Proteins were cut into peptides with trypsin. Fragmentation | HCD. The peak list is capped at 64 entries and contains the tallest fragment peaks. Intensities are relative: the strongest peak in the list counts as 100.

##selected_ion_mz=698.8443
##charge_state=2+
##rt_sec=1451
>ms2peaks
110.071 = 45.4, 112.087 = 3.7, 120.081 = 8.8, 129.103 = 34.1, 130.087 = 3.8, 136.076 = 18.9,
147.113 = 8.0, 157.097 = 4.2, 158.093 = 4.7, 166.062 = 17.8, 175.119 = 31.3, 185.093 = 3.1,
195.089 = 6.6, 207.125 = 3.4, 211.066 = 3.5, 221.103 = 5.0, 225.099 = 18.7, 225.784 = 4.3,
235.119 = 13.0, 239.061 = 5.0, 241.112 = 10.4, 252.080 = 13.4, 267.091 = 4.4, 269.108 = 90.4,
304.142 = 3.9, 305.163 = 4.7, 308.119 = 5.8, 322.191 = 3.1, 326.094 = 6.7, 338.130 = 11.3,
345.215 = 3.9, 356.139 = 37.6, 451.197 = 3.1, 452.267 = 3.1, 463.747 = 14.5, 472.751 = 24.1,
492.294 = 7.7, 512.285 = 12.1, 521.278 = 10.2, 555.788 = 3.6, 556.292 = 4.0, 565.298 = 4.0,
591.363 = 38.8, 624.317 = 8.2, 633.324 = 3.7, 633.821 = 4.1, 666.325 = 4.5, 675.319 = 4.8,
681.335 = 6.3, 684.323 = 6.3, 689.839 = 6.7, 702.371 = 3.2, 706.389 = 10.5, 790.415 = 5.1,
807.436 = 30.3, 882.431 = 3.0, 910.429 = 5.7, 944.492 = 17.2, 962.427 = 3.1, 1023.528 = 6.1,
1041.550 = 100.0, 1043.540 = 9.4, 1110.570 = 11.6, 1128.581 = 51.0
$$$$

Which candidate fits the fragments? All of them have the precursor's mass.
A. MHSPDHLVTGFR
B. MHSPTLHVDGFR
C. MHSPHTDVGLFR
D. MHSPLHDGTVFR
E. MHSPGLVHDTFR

Result: C, MHSPHTDVGLFR. The counts of b and y ions that match are 10 for A, 10 for B, 14 for C, 10 for D and 11 for E.

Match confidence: 99%
Peak labels: immonium H = 110.071, immonium R-NH3 = 112.087, immonium F = 120.081, int VG-CO = 129.103, int VG = 157.097, y(1)-NH3 = 158.093, y(1) = 175.119, int SP = 185.093, int PH-CO = 207.125, int HS = 225.099, int PH = 235.119, a(2) = 241.112, b(2) = 269.108, y(2)-NH3 = 305.163, y(2) = 322.191, b(3)-H2O = 338.130, b(3) = 356.139, int PHTD = 451.197, y(8)-H2O++ = 463.747, y(8)++ = 472.751, y(4) = 492.294, y(9)++ = 521.278, y(10)-H2O++ = 555.788, y(10)-H2O++ 13C = 556.292, y(5) = 591.363, y(11)-H2O++ = 624.317, y(11)++ = 633.324, y(11)++ 13C = 633.821, p-H2O++ = 689.839, y(6) = 706.389, y(7)-NH3 = 790.415, y(7) = 807.436, y(8) = 944.492, y(9) = 1041.550, y(10)-H2O = 1110.570, y(10) = 1128.581